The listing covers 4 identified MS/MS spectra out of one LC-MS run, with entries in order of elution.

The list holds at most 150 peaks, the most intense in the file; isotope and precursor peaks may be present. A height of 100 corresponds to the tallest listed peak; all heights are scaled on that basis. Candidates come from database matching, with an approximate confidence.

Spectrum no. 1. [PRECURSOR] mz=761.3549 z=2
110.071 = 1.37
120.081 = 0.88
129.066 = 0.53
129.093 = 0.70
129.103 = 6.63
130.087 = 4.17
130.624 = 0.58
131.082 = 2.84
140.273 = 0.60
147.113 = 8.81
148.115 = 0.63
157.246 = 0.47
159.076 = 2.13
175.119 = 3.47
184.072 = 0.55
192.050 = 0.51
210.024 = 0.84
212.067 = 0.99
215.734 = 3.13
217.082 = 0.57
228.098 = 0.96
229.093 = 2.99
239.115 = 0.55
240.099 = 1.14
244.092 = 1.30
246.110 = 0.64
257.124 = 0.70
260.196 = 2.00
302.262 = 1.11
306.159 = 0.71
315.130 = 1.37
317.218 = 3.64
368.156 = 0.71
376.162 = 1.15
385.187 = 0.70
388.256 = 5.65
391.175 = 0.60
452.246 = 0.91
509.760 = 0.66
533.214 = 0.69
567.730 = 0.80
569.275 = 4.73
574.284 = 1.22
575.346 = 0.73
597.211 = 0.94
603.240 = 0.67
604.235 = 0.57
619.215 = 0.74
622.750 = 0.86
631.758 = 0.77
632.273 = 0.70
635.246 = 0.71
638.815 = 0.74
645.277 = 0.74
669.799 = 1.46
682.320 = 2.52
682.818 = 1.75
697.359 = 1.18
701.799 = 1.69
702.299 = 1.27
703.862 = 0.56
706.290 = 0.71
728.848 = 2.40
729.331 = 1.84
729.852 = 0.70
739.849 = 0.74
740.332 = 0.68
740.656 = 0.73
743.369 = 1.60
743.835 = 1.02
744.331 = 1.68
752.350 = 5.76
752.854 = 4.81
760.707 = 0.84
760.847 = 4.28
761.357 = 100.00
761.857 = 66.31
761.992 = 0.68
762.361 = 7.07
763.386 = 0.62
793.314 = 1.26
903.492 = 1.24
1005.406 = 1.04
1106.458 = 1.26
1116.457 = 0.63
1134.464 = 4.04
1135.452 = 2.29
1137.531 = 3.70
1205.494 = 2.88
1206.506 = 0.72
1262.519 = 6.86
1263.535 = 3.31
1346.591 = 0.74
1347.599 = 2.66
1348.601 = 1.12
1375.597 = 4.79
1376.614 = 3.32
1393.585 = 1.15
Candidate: SASEEDRETEAGLK - very strong
Molecular formula: C60H100N18O28 | Monoisotopic mass: 1520.6954 Da | Bond coverage: 10 of 13 | Residues the ladder does not order: S1-A2, R7-T9
What each peak is: y1 +K 147.113, y2 +L 260.196, y3 +G 317.218, y4 +A 388.256, y8 903.492, y8(2+) 452.246, y9(2+) +D 509.760, y10(2+) +E 574.284, y12(2+) +SE 682.320, b2 +SA 159.076, b3 +S 246.110, b6 +EED 619.215, b9 +RET 1005.406, b10 +E 1134.464, b10(2+) 567.730, b11 +A 1205.494, b11(2+) 603.240, b12 +G 1262.519, b12(2+) 631.758, b13 +L 1375.597, y1-18 129.103, y1-17 130.087, y12-17 1346.591, b3-18 228.098, b10-18 1116.457, b12-18(2+) 622.750, a2 131.082, a10 1106.458, a13 1347.599, parent-18(2+) 752.350, parent(2+) 761.357, AG internal 129.066, SE internal 217.082, y1 M+1 148.115, y12(2+) M+1 682.818, parent-18(2+) M+1 752.854, parent(2+) M+1 761.857, parent(2+) M+2 762.361, b11 M+1 1206.506, a13 M+1 1348.601

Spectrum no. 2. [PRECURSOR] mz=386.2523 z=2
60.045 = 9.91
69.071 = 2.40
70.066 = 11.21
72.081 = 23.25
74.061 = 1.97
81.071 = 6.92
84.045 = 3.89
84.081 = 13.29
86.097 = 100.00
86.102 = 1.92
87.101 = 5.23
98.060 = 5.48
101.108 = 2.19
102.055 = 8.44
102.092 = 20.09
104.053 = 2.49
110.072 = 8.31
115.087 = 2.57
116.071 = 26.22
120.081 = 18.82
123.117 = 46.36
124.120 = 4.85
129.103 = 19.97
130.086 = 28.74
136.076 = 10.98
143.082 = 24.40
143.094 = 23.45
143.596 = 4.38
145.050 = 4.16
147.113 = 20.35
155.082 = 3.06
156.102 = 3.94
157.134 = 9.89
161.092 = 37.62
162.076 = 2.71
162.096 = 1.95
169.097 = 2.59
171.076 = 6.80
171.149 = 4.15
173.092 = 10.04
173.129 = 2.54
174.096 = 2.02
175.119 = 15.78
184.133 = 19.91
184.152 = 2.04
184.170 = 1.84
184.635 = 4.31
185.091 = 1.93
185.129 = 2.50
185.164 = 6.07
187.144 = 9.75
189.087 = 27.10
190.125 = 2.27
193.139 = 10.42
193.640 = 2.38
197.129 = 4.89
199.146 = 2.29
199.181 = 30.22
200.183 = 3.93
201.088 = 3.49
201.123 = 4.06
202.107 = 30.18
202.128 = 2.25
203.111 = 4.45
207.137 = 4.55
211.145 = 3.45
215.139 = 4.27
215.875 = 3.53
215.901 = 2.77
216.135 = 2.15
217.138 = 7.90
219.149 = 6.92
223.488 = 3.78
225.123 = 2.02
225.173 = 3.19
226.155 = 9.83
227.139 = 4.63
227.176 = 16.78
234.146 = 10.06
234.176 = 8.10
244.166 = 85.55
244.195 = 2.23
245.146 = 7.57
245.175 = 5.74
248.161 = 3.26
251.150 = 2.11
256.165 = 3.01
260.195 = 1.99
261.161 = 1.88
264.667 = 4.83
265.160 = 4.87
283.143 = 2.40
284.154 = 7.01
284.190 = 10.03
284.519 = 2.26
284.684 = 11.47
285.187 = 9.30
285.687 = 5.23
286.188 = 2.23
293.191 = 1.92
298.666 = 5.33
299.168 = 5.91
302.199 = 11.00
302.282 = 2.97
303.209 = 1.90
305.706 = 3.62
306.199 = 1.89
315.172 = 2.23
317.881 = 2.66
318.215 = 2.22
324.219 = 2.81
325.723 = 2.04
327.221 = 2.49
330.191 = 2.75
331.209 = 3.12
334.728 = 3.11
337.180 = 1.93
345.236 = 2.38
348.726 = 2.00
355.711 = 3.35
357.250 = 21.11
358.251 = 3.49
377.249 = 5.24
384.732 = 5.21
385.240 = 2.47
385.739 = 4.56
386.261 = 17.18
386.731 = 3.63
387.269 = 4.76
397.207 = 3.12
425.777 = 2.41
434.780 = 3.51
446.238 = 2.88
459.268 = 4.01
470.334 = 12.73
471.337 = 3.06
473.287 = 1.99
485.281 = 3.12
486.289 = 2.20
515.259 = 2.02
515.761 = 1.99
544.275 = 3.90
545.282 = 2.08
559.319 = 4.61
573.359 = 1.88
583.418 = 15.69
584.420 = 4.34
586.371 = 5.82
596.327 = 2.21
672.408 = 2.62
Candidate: STLILPK - very strong
Molecular formula: C36H66N8O10 | Monoisotopic mass: 770.4902 Da | Bond coverage: 5 of 6 | Residues the ladder does not order: S1-T2
What each peak is: y1 +K 147.113, y2 +P 244.166, y3 +L 357.250, y4 +I 470.334, y5 +L 583.418, b2 +ST 189.087, y1-18 129.103, y1-17 130.086, y2-18 226.155, y2-17 227.139, b2-18 171.076, a1 60.045, a2 161.092, parent-18(2+) 377.249, immonium P 70.066, immonium T 74.061, immonium K-17 84.081, immonium L/I 86.097, immonium K 101.108, immonium L/I M+1 87.101, a2 M+1 162.096, y3 M+1 358.251, y4 M+1 471.337, y5 M+1 584.420

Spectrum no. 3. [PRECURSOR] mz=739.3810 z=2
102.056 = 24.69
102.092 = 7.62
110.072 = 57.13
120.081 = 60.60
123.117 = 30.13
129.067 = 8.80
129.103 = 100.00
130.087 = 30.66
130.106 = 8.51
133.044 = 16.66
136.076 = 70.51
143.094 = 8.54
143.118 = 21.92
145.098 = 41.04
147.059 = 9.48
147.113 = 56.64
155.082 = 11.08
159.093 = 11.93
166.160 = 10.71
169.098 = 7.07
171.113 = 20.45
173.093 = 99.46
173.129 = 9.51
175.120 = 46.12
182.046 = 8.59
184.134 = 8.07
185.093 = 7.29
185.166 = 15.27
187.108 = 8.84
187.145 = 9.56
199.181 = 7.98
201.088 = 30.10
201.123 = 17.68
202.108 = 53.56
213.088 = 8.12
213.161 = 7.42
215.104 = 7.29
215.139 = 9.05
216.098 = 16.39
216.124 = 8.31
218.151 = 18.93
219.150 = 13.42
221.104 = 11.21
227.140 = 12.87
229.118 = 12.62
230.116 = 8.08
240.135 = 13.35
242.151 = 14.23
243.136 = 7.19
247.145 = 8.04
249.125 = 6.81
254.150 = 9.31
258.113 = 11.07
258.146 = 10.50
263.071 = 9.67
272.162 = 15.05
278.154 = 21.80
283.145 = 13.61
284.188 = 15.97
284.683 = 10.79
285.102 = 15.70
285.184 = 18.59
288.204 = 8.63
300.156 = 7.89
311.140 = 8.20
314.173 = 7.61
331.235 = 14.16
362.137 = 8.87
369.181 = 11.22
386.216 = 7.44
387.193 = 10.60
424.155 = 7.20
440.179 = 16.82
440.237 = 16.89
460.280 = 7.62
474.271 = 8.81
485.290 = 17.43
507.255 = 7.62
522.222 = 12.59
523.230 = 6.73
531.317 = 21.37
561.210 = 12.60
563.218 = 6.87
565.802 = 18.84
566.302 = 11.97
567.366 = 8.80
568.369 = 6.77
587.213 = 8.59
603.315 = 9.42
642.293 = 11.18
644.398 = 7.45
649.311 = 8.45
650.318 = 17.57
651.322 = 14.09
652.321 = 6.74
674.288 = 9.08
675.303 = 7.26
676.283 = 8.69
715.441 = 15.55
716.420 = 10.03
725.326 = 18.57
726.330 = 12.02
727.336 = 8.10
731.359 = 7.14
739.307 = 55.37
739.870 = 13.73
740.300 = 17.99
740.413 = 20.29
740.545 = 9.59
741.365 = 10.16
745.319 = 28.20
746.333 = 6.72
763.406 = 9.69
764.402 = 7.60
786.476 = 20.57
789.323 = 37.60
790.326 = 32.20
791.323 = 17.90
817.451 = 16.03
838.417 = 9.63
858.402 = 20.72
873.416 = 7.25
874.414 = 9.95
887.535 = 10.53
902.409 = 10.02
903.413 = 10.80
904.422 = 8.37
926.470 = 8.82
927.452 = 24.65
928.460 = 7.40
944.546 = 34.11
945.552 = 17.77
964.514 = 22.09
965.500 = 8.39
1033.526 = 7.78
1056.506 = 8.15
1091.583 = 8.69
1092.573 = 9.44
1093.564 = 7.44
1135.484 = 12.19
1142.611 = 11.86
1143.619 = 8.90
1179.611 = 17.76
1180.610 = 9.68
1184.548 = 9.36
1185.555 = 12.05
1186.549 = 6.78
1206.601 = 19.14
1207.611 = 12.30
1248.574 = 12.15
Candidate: TAVDM(ox)GTAAIAELAK - very strong
Molecular formula: C62H108N16O23S | Monoisotopic mass: 1476.7494 Da | Bond coverage: 12 of 14 | Residues the ladder does not order: T1-A2, G6-T7
What each peak is: y1 +K 147.113, y2 +A 218.151, y3 +L 331.235, y4 +E 460.280, y5 +A 531.317, y6 +I 644.398, y7 +A 715.441, y8 +A 786.476, y10 +GT 944.546, y11 +M(ox) 1091.583, y12 +D 1206.601, b2 +TA 173.093, b3 +V 272.162, b4 +D 387.193, y1-18 129.103, y1-17 130.087, y2-17 201.123, y12-64 1142.611, b2-18 155.082, b3-18 254.150, b4-18 369.181, b7-18 674.288, b8-18 745.319, a2 145.098, GTA internal 230.116, IAE internal 314.173, immonium E 102.056, y1-18 M+1 130.106, y10 M+1 945.552, y12-64 M+1 1143.619, y12 M+1 1207.611

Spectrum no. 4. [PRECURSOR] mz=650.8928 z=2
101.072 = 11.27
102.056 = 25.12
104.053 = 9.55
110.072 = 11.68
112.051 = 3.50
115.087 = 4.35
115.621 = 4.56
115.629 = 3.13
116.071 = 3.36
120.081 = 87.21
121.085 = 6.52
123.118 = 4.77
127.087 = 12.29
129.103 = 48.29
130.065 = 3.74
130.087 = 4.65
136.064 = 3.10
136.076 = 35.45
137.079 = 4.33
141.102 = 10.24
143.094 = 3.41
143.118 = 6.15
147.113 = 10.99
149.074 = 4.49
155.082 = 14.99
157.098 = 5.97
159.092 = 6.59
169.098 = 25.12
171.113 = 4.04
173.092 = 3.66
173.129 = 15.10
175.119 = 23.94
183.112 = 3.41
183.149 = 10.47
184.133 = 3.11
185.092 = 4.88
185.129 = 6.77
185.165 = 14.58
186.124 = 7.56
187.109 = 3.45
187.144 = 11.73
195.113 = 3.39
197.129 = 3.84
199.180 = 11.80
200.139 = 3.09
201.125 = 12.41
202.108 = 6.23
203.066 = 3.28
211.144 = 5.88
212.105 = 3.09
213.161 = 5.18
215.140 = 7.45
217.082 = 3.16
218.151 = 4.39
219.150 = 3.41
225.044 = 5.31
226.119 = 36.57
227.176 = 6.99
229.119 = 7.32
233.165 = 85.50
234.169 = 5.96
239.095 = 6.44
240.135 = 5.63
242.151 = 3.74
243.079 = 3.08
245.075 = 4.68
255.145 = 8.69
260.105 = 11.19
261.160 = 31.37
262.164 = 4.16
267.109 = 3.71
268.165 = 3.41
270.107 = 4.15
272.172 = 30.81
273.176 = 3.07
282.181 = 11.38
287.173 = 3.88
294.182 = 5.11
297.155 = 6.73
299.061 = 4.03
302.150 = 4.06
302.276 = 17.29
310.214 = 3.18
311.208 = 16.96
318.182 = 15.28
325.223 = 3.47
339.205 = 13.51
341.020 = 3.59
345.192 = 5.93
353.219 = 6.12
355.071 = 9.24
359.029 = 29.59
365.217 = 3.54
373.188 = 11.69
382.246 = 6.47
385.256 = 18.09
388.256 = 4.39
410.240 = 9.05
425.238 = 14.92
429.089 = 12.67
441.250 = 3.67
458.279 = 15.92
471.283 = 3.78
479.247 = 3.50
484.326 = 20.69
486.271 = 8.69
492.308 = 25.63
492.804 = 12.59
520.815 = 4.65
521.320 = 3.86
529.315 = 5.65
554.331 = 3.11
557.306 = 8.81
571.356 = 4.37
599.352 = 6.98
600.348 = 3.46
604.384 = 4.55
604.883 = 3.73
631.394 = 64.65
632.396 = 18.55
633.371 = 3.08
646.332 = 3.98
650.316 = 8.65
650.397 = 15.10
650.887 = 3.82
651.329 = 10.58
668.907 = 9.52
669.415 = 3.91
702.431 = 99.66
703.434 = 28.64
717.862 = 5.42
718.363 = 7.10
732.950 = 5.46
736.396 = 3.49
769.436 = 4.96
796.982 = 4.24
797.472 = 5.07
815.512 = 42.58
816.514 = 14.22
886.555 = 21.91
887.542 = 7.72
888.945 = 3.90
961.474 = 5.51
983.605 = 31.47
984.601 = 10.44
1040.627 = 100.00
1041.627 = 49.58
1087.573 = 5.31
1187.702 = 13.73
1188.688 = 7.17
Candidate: IFGPALAFVIPR - very strong
Molecular formula: C65H101N15O13 | Monoisotopic mass: 1299.7703 Da | Bond coverage: 11 of 11 | Residues the ladder does not order: none
What each peak is: y1 +R 175.119, y2 +P 272.172, y3 +I 385.256, y4 +V 484.326, y5 +F 631.394, y6 +A 702.431, y7 +L 815.512, y8 +A 886.555, y9 +P 983.605, y9(2+) 492.308, y10 +G 1040.627, y10(2+) 520.815, y11 +F 1187.702, b2 +IF 261.160, b3 +G 318.182, b5 +PA 486.271, b6 +L 599.352, y2-17 255.145, a2 233.165, a5 458.279, GP-28 internal 127.087, PA-28 internal 141.102, GP internal 155.082, PA internal 169.098, IP-28 internal 183.149, AL internal 185.129, VI-28 internal 185.165, IP internal 211.144, VI internal 213.161, GPA internal 226.119, PAL internal 282.181, FGP internal 302.150, VIP internal 310.214, GPAL internal 339.205, PALA internal 353.219, FGPA internal 373.188, immonium F 120.081, immonium F M+1 121.085, a2 M+1 234.169, b2 M+1 262.164, y2 M+1 273.176, y10(2+) M+1 521.320, y5 M+1 632.396, y6 M+1 703.434, y7 M+1 816.514, y9 M+1 984.601, y10 M+1 1041.627

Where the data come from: Organism of origin: Ectocarpus siliculosus. The study surveys histone post-translational modifications in the brown alga Ectocarpus by mass spectrometry of gel-purified histones. It combines this census with ChIP-seq and RNA-seq of sporophyte and gametophyte generations to relate histone marks to generation-biased gene expression. The deposited runs are identification runs. Conditions of this sample: strain: Ec32; material: histones from isolated nuclei; extract: acid-extracted histones, SDS-PAGE gel band, protease digest. The digestion used trypsin. Instrument: Q Exactive HF-X (fragmentation by HCD).